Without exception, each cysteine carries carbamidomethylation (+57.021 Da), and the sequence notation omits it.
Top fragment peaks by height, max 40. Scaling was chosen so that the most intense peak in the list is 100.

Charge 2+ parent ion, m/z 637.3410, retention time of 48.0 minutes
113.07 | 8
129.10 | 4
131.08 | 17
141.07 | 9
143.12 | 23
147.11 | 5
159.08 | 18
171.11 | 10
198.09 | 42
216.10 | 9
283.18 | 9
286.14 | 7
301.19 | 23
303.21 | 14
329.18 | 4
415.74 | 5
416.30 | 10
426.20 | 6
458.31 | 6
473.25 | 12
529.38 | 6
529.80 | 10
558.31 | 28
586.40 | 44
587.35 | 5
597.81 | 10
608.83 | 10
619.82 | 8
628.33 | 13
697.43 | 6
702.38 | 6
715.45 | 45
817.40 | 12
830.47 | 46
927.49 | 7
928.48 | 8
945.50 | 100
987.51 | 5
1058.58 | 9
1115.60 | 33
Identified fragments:
147.11 y1 +K
303.21 y2 +R
416.30 y3 +I
529.38 y4 +L
586.40 y5 +G
715.45 y6 +E
830.47 y7 +D
415.74 y7²⁺
945.50 y8 +D
473.25 y8²⁺
1058.58 y9 +L
529.80 y9²⁺
1115.60 y10 +G
558.31 y10²⁺
608.83 y11²⁺ +T
159.08 b2 +GT
216.10 b3 +G
329.18 b4 +L
129.10 y1-H2O
697.43 y6-H2O
927.49 y8-H2O
928.48 y8-NH3
141.07 b2-H2O
198.09 b3-H2O
426.20 b5-H2O
131.08 a2
301.19 a4
628.33 parent-H2O²⁺
143.12 internal GL-CO
171.11 internal GL
286.14 internal GLD
First choice: GTGLDDEGLIRK
Probability correct: 0.99
Modifications: none
Theoretical neutral mass: 1272.6674 Da
Precursor error: +0.1 ppm
Cleavages seen: 11 of 11
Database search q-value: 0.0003
Neutral mass: 1272.667 Da
Residues whose order the peaks leave open: none

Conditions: Peptides were produced with trypsin as the protease. Instrument: Orbitrap Exploris 480, HCD.